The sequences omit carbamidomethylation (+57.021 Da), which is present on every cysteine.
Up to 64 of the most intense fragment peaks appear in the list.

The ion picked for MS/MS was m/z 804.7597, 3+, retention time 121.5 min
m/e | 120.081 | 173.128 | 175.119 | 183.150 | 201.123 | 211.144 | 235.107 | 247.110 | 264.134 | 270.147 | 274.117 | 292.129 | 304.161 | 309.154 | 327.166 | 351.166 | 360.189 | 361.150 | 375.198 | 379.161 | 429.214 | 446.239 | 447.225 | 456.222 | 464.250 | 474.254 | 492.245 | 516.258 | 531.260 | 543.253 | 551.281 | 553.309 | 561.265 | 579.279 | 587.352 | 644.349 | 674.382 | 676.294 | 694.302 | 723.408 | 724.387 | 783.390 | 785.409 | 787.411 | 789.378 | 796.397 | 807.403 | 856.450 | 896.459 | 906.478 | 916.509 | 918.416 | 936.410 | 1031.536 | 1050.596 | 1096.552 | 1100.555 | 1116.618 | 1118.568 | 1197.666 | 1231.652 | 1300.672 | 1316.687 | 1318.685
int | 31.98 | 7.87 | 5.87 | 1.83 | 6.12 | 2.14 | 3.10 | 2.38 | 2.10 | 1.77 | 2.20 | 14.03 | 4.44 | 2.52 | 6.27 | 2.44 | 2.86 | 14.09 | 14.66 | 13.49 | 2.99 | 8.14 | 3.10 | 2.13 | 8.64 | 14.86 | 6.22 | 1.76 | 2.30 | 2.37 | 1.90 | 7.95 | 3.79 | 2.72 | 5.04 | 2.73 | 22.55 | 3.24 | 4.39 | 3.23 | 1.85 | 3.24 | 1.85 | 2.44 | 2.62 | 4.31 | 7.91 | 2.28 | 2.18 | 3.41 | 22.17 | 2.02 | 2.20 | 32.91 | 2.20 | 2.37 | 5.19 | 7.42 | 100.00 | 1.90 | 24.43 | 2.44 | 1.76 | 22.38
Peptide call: TVPTAIEEAALAEPLVYINGGQR, probability 0.90
Elemental formula: C107H174N28O35
Calculated monoisotopic mass: 2411.2696 Da
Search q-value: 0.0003
Order taken from the database: T1-V2, P3-L11, A12-E13, P14-L15, N19-Q22
Fragment assignments: y1 175.119, y5 531.260, y6 644.349, y7 807.403, y8 906.478, y10 1116.618, y12 1316.687, b2 201.123, a2 173.128
Likely co-fragmented peptide: SGFSLSDLESIVAER, charge 2, m/z 805.41; its peaks: b3 292.129, y2 304.161, y3 375.198, b4 379.161, b5 492.245, b6 579.279, y5 587.352, y6 674.382, b7 694.302, y8 916.509, y9 1031.536, y10 1118.568, y11 1231.652, y12 1318.685

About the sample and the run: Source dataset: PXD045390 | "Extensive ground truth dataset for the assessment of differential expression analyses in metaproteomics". Proteolytic enzyme: trypsin. Instrument and fragmentation method: Orbitrap Exploris 480, HCD.